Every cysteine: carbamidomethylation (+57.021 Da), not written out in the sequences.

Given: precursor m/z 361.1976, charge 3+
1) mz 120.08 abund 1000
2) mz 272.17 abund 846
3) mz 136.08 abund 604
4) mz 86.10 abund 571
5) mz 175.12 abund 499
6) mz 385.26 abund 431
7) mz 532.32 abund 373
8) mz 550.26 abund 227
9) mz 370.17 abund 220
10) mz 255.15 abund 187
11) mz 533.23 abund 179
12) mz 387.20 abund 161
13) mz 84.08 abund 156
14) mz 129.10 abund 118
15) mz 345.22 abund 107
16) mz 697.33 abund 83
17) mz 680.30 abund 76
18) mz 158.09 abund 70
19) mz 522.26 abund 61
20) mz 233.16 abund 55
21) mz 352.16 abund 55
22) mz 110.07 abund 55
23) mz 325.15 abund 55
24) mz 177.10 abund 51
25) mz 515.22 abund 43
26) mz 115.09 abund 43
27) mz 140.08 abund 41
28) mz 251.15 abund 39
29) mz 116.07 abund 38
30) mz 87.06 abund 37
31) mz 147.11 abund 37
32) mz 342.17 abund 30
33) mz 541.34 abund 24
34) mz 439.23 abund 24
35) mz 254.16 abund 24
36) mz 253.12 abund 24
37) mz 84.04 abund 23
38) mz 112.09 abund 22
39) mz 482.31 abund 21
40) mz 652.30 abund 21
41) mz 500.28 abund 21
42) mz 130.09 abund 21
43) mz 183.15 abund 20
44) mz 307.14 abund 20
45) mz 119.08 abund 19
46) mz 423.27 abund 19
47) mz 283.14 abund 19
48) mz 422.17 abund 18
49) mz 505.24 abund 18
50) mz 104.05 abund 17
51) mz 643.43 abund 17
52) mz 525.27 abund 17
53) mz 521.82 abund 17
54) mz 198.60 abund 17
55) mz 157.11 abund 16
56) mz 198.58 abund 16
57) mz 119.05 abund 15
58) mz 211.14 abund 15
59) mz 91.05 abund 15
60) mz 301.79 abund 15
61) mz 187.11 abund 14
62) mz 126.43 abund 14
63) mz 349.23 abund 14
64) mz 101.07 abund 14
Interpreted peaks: 120.08 is immonium F; 272.17 is y2; 136.08 is immonium Y; 86.10 is immonium L/I; 175.12 is y1; 385.26 is y3; 532.32 is y4; 550.26 is b5; 370.17 is b4-NH3; 255.15 is b3-H2O; 533.23 is b5-NH3; 387.20 is b4; 84.08 is immonium K-NH3; 697.33 is b6; 680.30 is b6-NH3; 158.09 is y1-NH3; 522.26 is a5; 87.06 is immonium N; 254.16 is y2-H2O; 112.09 is immonium R-NH3; 183.15 is internal IP-CO; 422.17 is internal GSNY; 157.11 is y1-H2O; 211.14 is internal IP
Top hit: KGSNYFIPR
Certainty: very strong
Formula: C50H76N14O13
Precursor error: -0.6 ppm
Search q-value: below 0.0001
Organism: Sordaria macrospora
Precursor neutral mass: 1080.571 Da

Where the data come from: Sample origin: Sordaria macrospora. Sample details: strain: R19027 (wild type); genotype: wild type; genome: PRJNA391581; material: mycelium; time: 7 days; medium: BMM liquid medium; method: trypsin digestion, pH 8. Digestion: trypsin.